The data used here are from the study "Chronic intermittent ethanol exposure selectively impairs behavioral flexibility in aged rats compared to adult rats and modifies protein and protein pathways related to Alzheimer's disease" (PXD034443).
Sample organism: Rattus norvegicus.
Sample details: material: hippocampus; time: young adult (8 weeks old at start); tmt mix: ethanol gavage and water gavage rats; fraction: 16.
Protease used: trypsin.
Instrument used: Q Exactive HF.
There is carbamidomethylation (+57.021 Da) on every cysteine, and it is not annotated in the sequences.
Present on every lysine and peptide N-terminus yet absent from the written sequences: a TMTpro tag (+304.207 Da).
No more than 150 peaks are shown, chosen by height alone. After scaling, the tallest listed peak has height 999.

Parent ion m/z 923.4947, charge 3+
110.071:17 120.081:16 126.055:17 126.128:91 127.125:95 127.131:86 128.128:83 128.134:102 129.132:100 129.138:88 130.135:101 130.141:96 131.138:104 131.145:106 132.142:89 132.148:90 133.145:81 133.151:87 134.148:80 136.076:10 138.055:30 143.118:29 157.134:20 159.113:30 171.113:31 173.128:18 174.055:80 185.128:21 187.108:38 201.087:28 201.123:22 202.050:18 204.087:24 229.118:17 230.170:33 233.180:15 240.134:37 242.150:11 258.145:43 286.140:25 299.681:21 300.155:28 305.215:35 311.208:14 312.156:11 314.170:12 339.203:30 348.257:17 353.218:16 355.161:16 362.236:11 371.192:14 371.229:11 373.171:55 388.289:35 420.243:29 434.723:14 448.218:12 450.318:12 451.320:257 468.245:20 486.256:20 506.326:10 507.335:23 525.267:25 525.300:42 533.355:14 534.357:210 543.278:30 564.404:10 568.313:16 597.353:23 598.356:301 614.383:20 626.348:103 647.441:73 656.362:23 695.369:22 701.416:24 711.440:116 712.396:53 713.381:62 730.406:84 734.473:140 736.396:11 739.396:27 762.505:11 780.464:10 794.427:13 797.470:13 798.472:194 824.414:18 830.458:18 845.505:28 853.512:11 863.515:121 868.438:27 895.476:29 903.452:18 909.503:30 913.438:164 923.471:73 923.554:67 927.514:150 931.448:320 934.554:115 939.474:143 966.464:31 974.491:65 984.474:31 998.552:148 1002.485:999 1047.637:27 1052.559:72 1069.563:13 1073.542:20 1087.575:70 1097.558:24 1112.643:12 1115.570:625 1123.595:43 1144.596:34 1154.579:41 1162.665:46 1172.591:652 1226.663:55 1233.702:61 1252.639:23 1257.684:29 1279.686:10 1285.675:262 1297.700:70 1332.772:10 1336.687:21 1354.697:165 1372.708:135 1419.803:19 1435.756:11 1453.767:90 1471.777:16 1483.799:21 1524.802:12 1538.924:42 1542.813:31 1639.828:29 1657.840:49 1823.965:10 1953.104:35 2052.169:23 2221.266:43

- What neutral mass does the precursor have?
  By the relation M = (m/z − 1.00728) × 3, M is 2767.462 Da.

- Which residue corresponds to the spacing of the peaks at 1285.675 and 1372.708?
  Observed 87.033, residue mass 87.032, matched to serine (S).

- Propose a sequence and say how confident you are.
  GYTSW[Dioxidation]AIGLSVADLAESIM[Oxidation]K (90%)

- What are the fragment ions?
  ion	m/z
tag reporter	126.128
tag reporter	127.125
tag reporter	127.131
tag reporter	128.128
tag reporter	128.134
tag reporter	129.132
tag reporter	129.138
tag reporter	130.135
tag reporter	130.141
tag reporter	131.138
tag reporter	131.145
tag reporter	132.142
tag reporter	132.148
tag reporter	133.145
tag reporter	133.151
tag reporter	134.148
immonium Y	136.076
internal IG-CO	143.118
internal AI-CO	157.134
internal SV-CO	159.113
internal IG	171.113
internal LS-CO	173.128
internal AI	185.128
internal SV	187.108
internal AE	201.087
internal LS	201.123
internal DL	229.118
internal GLS-H2O	240.134
internal AIG	242.150
internal GLS	258.145
internal VAD	286.140
y2++	299.681
internal ADL	300.155
whole tag	305.215
internal LAE	314.170
b1	362.236
internal ADLA	371.192
internal IGLS	371.229
internal SVAD	373.171
y1	451.320
b2	525.300
y2-CH4SO	534.357
y2	598.356
b3	626.348
y3-CH4SO	647.441
b4-H2O	695.369
y3	711.440
b4	713.381
y4-CH4SO	734.473
y4-H2O	780.464
y4	798.472
y5-CH4SO	863.515
a5	903.452
y5-H2O	909.503
b5-H2O	913.438
y5	927.514
b5	931.448
y6-CH4SO	934.554
a6	974.491
b6-H2O	984.474
y6	998.552
b6	1002.485
y7-CH4SO	1047.637
a7	1087.575
b7-H2O	1097.558
b7	1115.570
a8	1144.596
b8-H2O	1154.579
y8-CH4SO	1162.665
b8	1172.591
y8	1226.663
y9-CH4SO	1233.702
a9	1257.684
y9-H2O	1279.686
b9	1285.675
y9	1297.700
y10-CH4SO	1332.772
b10-H2O	1354.697
b10	1372.708
y11-CH4SO	1419.803
b11-H2O	1453.767
b11	1471.777
y11	1483.799
b12-H2O	1524.802
b12	1542.813
b13-H2O	1639.828
b13	1657.840
b15-H2O	1823.965

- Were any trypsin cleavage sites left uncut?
  Missed cleavages: none.

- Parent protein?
  L-lactate dehydrogenase A chain (Ldha, P04642), residues 246 to 265 (other genes whose proteins hold it: 2).

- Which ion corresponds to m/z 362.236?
  That's b1 at m/z 362.236, in other words the first residue (G), charge 1+.